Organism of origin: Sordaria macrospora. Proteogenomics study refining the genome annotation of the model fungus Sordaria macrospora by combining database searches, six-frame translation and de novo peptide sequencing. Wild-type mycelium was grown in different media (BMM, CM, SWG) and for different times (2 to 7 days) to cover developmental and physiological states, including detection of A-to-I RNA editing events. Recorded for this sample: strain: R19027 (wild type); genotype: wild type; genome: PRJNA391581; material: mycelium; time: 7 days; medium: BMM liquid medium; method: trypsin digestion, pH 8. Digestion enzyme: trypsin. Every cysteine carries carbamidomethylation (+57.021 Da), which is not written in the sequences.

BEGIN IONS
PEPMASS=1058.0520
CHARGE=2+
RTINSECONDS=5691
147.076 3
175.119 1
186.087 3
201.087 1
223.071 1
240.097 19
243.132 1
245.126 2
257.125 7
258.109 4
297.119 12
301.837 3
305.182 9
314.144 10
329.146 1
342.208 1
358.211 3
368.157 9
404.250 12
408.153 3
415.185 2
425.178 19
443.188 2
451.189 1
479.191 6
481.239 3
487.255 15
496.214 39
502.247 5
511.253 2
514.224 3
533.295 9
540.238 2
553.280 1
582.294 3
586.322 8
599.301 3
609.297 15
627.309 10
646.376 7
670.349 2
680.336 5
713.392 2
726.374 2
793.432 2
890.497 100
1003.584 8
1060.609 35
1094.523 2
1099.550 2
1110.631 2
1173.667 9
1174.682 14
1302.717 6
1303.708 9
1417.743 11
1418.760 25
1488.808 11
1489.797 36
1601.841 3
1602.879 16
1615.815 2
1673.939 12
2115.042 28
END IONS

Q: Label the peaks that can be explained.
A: y3 (305.182), y4 (404.250), y5 (533.295), y6 (646.376), y7 (793.432), y8 (890.497), y9 (1003.584), y10 (1060.609), y11 (1173.667), y12 (1302.717), y13 (1417.743), y14 (1488.808), b2 (258.109), b4 (443.188), b5 (514.224), b6 (627.309), b2-H2O (240.097), b3-H2O (297.119), b4-H2O (425.178), b5-H2O (496.214), b6-H2O (609.297), b7-H2O (680.336), b11-H2O (1094.523), QG internal (186.087), EL internal (243.132), GQA internal (257.125), QGQ internal (314.144), IPF internal (358.211), DELG internal (415.185), PFLE internal (487.255), PFLEV internal (586.322)

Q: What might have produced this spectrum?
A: EQGQALADELGIPFLEVSAK (secure)

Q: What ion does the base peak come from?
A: The peak at m/z 890.497 is assigned to y8, which represents the last 8 residues (PFLEVSAK), charge 1+.

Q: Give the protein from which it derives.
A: SEC4 protein (SMACR_00950, A0A8S8ZVV7), residues 136 to 155.

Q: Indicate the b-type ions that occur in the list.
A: b2, b4, b5 and b6.

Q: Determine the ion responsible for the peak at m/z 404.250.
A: The peak at m/z 404.250 belongs to y4, i.e. the last 4 residues (VSAK), charge 1+.